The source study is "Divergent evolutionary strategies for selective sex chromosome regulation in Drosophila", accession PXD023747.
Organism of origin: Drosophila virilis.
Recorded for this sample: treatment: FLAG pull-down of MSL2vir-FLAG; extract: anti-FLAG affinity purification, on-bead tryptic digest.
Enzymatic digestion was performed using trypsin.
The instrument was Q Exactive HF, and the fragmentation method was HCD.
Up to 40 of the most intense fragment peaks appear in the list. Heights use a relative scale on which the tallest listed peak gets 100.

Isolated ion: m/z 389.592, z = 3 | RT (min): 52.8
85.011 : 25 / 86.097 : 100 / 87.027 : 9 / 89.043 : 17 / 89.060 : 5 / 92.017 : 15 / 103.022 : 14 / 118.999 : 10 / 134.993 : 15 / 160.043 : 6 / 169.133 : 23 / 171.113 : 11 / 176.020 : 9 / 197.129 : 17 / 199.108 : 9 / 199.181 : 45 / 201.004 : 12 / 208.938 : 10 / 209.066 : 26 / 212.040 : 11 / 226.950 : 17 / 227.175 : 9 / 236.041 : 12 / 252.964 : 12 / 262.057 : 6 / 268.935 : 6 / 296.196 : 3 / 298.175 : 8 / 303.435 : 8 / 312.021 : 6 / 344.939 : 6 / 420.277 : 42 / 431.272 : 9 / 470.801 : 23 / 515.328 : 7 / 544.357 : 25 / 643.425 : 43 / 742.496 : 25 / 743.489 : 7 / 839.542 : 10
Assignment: LITPVVLQRK
Reliability: firm
Other contenders: -
Modifications: none
Elemental formula: C54H99N15O13
Intensity explained: 60%
From protein: 40S ribosomal protein S6 (Dvir\GJ15976, B4MAT3)
Residues: 180-189
Species: Drosophila virilis
Observed mass: 1165.754 Da
Order not fixed by the main ion series: Q8-K10
Annotated peaks: 86.097 is L/I immonium, 169.133 is PV-CO internal, 171.113 is TP-CO internal, 197.129 is PV internal, 199.108 is TP internal, 199.181 is a2, 227.175 is b2, 296.196 is PVV internal, 298.175 is TPV internal, 420.277 is y7²⁺, 431.272 is y3, 470.801 is y8²⁺, 544.357 is y4, 643.425 is y5, 742.496 is y6, 839.542 is y7